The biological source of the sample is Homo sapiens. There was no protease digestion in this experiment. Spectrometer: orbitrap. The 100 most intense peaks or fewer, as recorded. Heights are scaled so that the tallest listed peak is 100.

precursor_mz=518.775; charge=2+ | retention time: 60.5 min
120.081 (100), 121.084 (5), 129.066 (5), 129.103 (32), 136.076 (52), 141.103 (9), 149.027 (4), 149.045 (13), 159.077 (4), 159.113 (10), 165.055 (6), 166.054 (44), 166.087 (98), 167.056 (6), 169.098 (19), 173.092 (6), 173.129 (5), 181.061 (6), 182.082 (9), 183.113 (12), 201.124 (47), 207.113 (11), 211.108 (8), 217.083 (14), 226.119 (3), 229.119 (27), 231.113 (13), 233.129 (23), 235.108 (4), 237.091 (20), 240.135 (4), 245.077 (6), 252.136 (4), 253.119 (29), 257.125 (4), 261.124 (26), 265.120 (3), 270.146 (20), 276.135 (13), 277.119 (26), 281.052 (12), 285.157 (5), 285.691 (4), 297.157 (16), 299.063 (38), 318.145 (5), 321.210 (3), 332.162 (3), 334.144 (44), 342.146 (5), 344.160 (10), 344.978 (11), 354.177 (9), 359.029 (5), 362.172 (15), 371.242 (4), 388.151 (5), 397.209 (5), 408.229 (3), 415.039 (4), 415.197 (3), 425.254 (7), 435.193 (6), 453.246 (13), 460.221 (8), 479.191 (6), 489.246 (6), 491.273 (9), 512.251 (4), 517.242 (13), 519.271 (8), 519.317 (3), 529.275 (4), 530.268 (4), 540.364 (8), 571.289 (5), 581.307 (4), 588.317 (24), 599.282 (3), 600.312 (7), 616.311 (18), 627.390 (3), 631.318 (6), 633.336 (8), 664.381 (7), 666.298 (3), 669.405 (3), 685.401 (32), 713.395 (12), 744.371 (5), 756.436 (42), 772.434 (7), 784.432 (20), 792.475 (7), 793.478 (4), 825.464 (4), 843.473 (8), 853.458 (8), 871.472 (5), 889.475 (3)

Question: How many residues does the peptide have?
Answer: Length: 9 residues.

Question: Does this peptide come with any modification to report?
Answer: Negative.

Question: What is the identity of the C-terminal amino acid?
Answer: The residue is phenylalanine (F).

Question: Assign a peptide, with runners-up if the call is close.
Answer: DEKRALASF 99%

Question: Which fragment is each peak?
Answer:
166.087,y1 +F
253.119,y2 +S
664.381,y6
792.475,y7 +K
245.077,b2 +DE
529.275,b4 +KR
600.312,b5 +A
713.395,b6 +L
784.432,b7 +A
871.472,b8 +S
235.108,y2-H2O
512.251,b4-NH3
853.458,b8-H2O
217.083,a2
685.401,a6
756.436,a7
843.473,a8
120.081,F immonium
121.084,F immonium isotope
793.478,y7 isotope

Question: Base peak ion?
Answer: m/z 120.081 is assigned as F immonium, that is, the immonium ion of phenylalanine.

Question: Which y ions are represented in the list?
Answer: y1, y2, y6 and y7.

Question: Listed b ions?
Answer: b2, b4, b5, b6, b7 and b8.

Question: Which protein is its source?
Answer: NKAP-like protein (NKAPL, Q5M9Q1), residues 364 to 372 (not unique: other genes encoding it, 1).